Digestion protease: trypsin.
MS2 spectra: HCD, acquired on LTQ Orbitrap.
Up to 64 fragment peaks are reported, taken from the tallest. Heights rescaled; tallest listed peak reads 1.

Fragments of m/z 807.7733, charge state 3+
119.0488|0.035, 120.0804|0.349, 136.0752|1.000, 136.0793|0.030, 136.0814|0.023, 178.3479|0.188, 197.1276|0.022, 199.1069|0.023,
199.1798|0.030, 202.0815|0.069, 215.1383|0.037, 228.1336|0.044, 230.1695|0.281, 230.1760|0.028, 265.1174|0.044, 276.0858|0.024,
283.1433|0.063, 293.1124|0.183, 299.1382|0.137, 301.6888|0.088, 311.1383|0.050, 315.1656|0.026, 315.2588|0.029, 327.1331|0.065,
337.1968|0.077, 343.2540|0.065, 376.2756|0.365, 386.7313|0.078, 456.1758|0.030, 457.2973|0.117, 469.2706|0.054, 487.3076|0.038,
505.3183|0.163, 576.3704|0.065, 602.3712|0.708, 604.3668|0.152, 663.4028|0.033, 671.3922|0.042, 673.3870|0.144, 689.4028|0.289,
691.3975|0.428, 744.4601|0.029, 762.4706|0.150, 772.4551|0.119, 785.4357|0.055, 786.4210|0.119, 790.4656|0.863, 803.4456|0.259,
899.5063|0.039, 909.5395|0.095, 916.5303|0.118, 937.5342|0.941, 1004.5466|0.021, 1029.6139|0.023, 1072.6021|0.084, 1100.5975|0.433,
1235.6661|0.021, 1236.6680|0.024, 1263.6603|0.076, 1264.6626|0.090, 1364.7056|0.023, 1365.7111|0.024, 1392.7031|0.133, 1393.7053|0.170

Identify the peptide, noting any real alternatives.
1. [TMT6plex]-LNFSVFYYEILNSPEK[TMT6plex] [firm]

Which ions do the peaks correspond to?
120.0804,immonium F
136.0752,immonium Y
202.0815,int NS
228.1336,int LN
230.1695,cleaved tag
265.1174,int YE-CO
283.1433,int FY-CO
293.1124,int YE
299.1382,int YY-CO
301.6888,y3^2
311.1383,int FY
315.1656,int LNS
315.2588,a1
327.1331,int YY
343.2540,b1
376.2756,y1
456.1758,int YYE
457.2973,b2
487.3076,y2-H2O
505.3183,y2
576.3704,a3
602.3712,y3
604.3668,b3
663.4028,a4
671.3922,y4-H2O
673.3870,b4-H2O
689.4028,y4
691.3975,b4
762.4706,a5
772.4551,b5-H2O
785.4357,y5-H2O
786.4210,y5-NH3
790.4656,b5
803.4456,y5
899.5063,y6-NH3
909.5395,a6
916.5303,y6
937.5342,b6
1029.6139,y7
1072.6021,a7
1100.5975,b7
1235.6661,a8
1236.6680,a8 13C
1263.6603,b8
1264.6626,b8 13C
1364.7056,a9
1365.7111,a9 13C
1392.7031,b9
1393.7053,b9 13C

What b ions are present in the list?
b1, b2, b3, b4, b5, b6, b7, b8 and b9.

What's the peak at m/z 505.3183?
The signal at m/z 505.3183 is annotated y2: the last 2 residues (EK), charge 1+.

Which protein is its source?
14-3-3 protein beta/alpha (YWHAB, P31946, Homo sapiens), residues 174 to 189 (shared; other genes: 3).

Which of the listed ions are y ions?
y1, y2, y3, y4, y5, y6 and y7.